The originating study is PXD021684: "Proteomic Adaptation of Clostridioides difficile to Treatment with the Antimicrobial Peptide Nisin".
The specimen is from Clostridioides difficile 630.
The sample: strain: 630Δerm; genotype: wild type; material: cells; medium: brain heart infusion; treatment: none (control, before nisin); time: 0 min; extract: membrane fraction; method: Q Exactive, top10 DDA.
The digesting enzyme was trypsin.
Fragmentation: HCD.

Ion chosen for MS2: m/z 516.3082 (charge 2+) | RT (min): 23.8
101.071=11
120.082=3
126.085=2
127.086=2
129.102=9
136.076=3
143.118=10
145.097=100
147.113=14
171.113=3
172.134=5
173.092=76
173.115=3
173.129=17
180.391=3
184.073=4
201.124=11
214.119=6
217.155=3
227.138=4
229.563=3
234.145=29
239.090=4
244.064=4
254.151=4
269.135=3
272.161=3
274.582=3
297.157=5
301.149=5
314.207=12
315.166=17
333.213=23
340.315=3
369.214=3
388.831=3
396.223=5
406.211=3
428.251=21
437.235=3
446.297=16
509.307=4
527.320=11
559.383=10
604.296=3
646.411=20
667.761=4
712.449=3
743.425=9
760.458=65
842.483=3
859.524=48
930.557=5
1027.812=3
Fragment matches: y1-H2O = 129.102; internal AV-CO = 143.118; a2 = 145.097; y1 = 147.113; internal AV = 171.113; b2 = 173.092; internal SI-CO = 173.129; internal SI = 201.124; internal VN = 214.119; y2 = 234.145; b3-H2O = 254.151; b3 = 272.161; internal NSI-H2O = 297.157; internal VNS = 301.149; internal SIL = 314.207; internal NSI = 315.166; y3 = 333.213; internal NSIL = 428.251; y4 = 446.297; y5 = 559.383; y6 = 646.411; y7-NH3 = 743.425; y7 = 760.458; y8 = 859.524; y9 = 930.557
Suggested sequence: TAVNSILVSK (confident, 99%)
Modified residues: none; Error: -0.4 ppm; Intensity explained: 83%; Bonds covered: 9 of 9; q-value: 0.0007; Organism: Clostridioides difficile; Precursor neutral mass: 1030.602 Da; Residues the ladder does not order: none